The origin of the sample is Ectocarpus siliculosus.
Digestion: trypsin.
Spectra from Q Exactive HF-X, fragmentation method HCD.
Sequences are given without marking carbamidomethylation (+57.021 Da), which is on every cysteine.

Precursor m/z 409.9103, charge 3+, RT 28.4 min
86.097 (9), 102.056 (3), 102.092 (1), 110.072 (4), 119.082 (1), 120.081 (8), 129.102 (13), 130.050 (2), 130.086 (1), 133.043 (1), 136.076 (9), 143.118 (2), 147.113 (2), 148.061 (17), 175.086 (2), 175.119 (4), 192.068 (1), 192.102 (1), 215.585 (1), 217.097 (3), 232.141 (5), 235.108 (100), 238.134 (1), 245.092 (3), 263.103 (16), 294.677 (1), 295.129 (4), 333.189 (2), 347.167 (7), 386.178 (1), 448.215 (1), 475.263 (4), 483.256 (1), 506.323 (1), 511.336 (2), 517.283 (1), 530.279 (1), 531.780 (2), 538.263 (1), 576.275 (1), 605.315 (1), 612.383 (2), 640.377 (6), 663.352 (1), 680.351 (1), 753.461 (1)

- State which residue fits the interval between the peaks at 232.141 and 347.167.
  A difference of 115.026 is observed; it matches asparagine (N) with deamidation, residue mass 115.027.

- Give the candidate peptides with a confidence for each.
  LRLQELKN[Deamidated]GR, probability 99%

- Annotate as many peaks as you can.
  86.097 [immonium L/I]; 102.056 [immonium E]; 175.119 [y1]; 232.141 [y2]; 238.134 [y4++]; 294.677 [y5++]; 347.167 [y3]; 475.263 [y4]; 511.336 [b4]; 612.383 [a5]; 640.377 [b5]; 753.461 [b6]

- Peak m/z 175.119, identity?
  m/z 175.119 is due to y1, that is, the last residue (R), charge 1+.